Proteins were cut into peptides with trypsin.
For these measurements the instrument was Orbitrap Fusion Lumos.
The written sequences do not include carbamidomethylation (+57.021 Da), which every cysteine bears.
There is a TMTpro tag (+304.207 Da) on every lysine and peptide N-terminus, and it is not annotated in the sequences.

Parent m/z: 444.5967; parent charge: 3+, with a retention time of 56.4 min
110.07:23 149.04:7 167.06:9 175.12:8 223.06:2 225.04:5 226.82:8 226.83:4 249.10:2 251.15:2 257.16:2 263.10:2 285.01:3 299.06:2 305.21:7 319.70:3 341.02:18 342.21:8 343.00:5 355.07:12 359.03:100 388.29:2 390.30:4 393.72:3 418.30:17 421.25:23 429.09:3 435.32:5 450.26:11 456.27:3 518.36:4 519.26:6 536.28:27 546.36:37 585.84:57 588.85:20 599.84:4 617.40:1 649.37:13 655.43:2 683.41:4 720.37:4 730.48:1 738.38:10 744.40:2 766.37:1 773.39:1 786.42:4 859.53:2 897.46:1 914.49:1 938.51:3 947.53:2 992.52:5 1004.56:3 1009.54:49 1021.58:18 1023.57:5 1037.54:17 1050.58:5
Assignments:
mz,ion
546.36,b2
536.28,y4
421.25,y3
110.07,immonium H
418.30,b1
649.37,y5
175.12,y1
342.21,b3 2+
305.21,whole tag
519.26,y4-NH3
390.30,a1
786.42,y6
683.41,b3
518.36,a2
456.27,b5 2+
393.72,y6 2+
257.16,y2-NH3
914.49,y7
897.46,y7-NH3
Possible identities:
* LQHIDFVR - 0.99
Elemental formula: C55[13C]7H99N15[15N]2O15
Monoisotopic mass: 1330.7682 Da
Precursor mass error: +0.0 ppm
Bonds covered: 6 of 7
Order not fixed by the main ion series: F6-V7